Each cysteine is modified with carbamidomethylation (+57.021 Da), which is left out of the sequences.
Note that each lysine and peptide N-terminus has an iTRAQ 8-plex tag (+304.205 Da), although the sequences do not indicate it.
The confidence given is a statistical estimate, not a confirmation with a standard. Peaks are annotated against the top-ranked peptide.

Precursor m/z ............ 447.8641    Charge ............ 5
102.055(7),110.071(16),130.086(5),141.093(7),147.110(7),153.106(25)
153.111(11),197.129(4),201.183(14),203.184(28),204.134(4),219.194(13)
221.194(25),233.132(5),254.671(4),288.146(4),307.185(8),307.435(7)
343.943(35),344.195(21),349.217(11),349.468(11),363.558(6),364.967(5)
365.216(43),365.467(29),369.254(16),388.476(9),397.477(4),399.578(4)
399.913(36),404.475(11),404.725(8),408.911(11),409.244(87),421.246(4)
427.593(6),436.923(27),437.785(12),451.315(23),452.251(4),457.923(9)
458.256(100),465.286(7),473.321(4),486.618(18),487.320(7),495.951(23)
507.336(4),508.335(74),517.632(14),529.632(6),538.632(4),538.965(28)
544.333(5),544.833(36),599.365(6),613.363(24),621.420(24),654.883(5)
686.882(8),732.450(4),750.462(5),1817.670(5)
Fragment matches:
y1	451.315
y2	508.335
y2^2	254.671
y3	621.420
y4	750.462
b1^2	369.254
b2^2	437.785
b3^2	487.320
b4^2	544.833
b4^3	363.558
b5^2	613.363
b5^3	409.244
b6^2	686.882
b6^3	458.256
b7^3	495.951
b8^3	538.965
y4-H2O	732.450
immonium E	102.055
immonium H	110.071
Best hit: KHVDHM(+15.99)IELGK
Confidence: very high
Modified residues: oxidation on M6
Chemical formula: C78[13C]21H167N26[15N]3O26S
Matched intensity: 49%
Bonds covered: 10 of 10
Precursor neutral mass: 2234.284 Da

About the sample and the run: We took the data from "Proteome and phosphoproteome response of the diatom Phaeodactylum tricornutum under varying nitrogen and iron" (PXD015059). The material is from Phaeodactylum tricornutum. The spectra were recorded on LTQ Orbitrap Velos.